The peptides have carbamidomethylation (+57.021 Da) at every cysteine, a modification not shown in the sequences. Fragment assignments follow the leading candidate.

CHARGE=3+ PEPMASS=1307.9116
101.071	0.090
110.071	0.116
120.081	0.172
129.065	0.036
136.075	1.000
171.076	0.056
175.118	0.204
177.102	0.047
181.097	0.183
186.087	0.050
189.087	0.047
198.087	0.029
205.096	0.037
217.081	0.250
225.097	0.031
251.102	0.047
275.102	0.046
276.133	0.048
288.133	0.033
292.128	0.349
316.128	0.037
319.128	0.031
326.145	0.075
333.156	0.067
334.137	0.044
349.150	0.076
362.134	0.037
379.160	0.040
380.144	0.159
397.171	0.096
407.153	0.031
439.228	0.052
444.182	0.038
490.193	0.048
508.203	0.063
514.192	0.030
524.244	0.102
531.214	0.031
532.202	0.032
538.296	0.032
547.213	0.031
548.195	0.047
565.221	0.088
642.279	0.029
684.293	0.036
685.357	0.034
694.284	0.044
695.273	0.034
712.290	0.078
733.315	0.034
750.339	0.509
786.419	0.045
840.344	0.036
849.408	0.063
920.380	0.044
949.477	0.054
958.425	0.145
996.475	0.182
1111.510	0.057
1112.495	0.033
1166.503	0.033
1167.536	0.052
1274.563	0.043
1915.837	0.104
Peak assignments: 175.118 -> y1 +R | 524.244 -> y4 +SFD | 750.339 -> y6 +PE | 849.408 -> y7 +V | 996.475 -> y8 +F | 1111.510 -> y9 +D | 1274.563 -> y10 +Y | 1915.837 -> y16 | 958.425 -> y16^2 | 217.081 -> b2 +TD | 380.144 -> b3 +Y | 508.203 -> b4 +Q | 565.221 -> b5 +G | 712.290 -> b6 +F | 840.344 -> b7 +Q | 733.315 -> y6-17 | 362.134 -> b3-18 | 490.193 -> b4-18 | 547.213 -> b5-18 | 548.195 -> b5-17 | 694.284 -> b6-18 | 189.087 -> a2 | 684.293 -> a6 | 177.102 -> int(GF-28) | 186.087 -> int(QG) | 205.096 -> int(GF) | 225.097 -> int(SH) | 276.133 -> int(FQ) | 292.128 -> int(YQ) | 326.145 -> int(TSH) | 333.156 -> int(QGF) | 349.150 -> int(YQG) | 407.153 -> int(DYQ) | 439.228 -> int(TSHL) | 101.071 -> imm Q | 110.071 -> imm H | 120.081 -> imm F | 136.075 -> imm Y
Sequence: TDYQGFQSMYTFVTSHLPPGFNEYDFVPESFDR 0.90
PTMs: none
Elemental formula: C181H245N41O56S
Mass error: -4.5 ppm
Share of listed intensity explained: 80%
Cleavages seen: 14 of 32
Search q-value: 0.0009

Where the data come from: The protease here was trypsin. Measured on Q Exactive (HCD).